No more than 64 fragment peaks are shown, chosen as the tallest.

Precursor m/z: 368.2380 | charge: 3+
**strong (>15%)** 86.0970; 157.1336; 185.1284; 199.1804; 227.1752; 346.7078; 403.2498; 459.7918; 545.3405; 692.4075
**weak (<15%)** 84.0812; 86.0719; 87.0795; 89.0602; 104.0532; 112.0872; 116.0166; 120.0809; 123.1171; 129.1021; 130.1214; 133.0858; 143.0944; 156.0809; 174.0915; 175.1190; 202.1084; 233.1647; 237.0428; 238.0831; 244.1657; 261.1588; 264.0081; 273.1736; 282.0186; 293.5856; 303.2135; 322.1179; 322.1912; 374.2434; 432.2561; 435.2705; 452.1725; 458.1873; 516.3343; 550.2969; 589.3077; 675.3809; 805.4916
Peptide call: ALLIFLEKR (0.99)
Mods: none; Formula: C53H91N13O12; Calculated monoisotopic mass: 1101.6910 Da; Intensity explained: 89%; Cleavages seen: 8 of 8; Taxon: Homo sapiens; Observed mass: 1101.692 Da; Order not shown by the fragments: none
Peak annotations: 84.08 [imm(K-NH3)]; 86.10 [imm(L/I)]; 112.09 [imm(R-NH3)]; 120.08 [imm(F)]; 157.13 [a2+]; 175.12 [y1+]; 185.13 [b2+]; 199.18 [internal LL-CO]; 227.18 [internal LL]; 233.16 [internal IF-CO]; 261.16 [internal IF]; 273.17 [y4++]; 303.21 [y2+]; 346.71 [y5++]; 374.24 [internal LIF]; 403.25 [y6++]; 432.26 [y3+]; 459.79 [y7++]; 516.33 [y8++]; 545.34 [y4+]; 675.38 [y5-NH3+]; 692.41 [y5+]; 805.49 [y6+]

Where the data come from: The analysed material came from Homo sapiens. The sample: material: glioblastoma cell line cells. Ions fragmented via HCD.